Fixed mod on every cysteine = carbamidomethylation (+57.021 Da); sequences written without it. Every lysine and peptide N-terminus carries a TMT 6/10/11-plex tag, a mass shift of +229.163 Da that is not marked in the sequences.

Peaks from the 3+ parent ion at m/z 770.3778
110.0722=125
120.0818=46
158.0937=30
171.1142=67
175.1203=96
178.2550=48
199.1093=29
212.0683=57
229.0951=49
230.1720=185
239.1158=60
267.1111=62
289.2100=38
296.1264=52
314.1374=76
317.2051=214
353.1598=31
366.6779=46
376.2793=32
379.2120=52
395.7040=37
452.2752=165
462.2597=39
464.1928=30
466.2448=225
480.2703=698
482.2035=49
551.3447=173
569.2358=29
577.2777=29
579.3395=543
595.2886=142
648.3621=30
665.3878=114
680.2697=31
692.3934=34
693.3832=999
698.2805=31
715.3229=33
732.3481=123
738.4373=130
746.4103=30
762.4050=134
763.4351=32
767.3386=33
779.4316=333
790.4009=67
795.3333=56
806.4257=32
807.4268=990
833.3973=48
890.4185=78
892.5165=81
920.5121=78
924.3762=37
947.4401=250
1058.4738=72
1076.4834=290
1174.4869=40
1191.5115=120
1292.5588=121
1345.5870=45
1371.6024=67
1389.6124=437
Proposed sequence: SYVNNIPTDEGGTHESGFR, confident
Molecular formula: C96[13C]4H150N27[15N]O35; Calculated monoisotopic mass: 2308.0923 Da; Error: +8.3 ppm; Explained intensity: 89%; Bonds covered: 17 of 18; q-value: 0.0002; From protein: DNA topoisomerase (ATP-hydrolyzing) (Dhaf_2676, B8FW90); Protein positions: 274-292; Taxon: Desulfitobacterium hafniense; Observed mass: 2308.112 Da; Residues the ladder does not order: G17-F18
Peak identities: b4 (693.3832); b5 (807.4268); b2 (480.2703); b3 (579.3395); y13 (1389.6124); a5 (779.4316); y10 (1076.4834); y9 (947.4401); y4 (466.2448); b1 (317.2051); cleaved tag (230.1720); a3 (551.3447); a2 (452.2752); y5 (595.2886); imm. H (110.0722); y6 (732.3481); y12 (1292.5588); y11 (1191.5115); a4 (665.3878); y1 (175.1203); a6 (892.5165); y8 (890.4185); b6 (920.5121); internal PTD (314.1374); y10-H2O (1058.4738); y13-H2O (1371.6024); internal PT-CO (171.1142); b5-NH3 (790.4009); internal HE (267.1111); internal TH (239.1158); y3 (379.2120); internal PTD-H2O (296.1264); internal NN (229.0951); y7 (833.3973); imm. F (120.0818); y6++ (366.6779); y11-NH3 (1174.4869); b2-H2O (462.2597); a1 (289.2100); y6-NH3 (715.3229); internal GGTH (353.1598); y1-NH3 (158.0937); y5-H2O (577.2777); internal PT (199.1093)

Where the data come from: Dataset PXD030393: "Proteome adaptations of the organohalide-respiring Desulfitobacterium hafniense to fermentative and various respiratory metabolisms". Sample source (organism): Desulfitobacterium hafniense DCB-2. Experimental condition: strain: DCB-2; material: cells; extract: OFF-Gel peptide fraction; fraction: 02. Peptides were generated by digestion with trypsin. Which instrument and fragmentation? Orbitrap Fusion Lumos and HCD.